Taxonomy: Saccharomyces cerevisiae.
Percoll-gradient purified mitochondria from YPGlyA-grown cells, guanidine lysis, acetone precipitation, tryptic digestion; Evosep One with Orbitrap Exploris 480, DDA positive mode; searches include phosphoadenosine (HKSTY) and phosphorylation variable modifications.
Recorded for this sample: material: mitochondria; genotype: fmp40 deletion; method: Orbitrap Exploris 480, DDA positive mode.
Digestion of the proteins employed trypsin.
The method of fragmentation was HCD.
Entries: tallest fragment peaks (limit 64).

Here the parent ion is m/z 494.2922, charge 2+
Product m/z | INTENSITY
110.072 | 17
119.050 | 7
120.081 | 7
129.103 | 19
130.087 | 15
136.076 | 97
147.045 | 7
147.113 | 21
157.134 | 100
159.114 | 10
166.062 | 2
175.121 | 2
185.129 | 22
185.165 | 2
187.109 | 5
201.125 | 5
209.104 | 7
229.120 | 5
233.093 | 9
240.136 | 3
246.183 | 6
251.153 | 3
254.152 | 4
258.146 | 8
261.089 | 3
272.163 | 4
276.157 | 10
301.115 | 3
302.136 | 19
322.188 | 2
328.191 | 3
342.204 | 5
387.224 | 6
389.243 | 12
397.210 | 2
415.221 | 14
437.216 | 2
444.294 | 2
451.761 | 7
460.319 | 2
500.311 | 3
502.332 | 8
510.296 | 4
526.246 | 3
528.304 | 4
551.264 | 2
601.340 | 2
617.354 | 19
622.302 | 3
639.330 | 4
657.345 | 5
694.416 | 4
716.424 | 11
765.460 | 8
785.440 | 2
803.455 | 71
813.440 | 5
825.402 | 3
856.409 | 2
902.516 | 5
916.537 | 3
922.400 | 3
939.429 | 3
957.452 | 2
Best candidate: ALSVDLLEK (confidence 99%)
Modifications: none
Chemical formula: C44H78N10O15
Calculated mass: 986.5648 Da
Explained intensity: 59%
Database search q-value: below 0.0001
Source protein: Nuclear control of ATPase protein 2 (NCA2, Q12374)
Order taken from the database: D5-L6
Fragment ions: 129.10 -> y1-H2O | 130.09 -> y1-NH3 | 147.11 -> y1 | 157.13 -> a2 | 159.11 -> int SV-CO | 185.13 -> b2 | 187.11 -> int SV | 201.13 -> int LS | 229.12 -> int DL | 254.15 -> b3-H2O | 258.15 -> y2-H2O | 272.16 -> b3 | 276.16 -> y2 | 302.14 -> int SVD | 328.19 -> int VDL | 342.20 -> int DLL | 389.24 -> y3 | 415.22 -> int LSVD | 617.35 -> y5 | 694.42 -> b7-H2O | 716.42 -> y6 | 785.44 -> y7-H2O | 803.46 -> y7 | 916.54 -> y8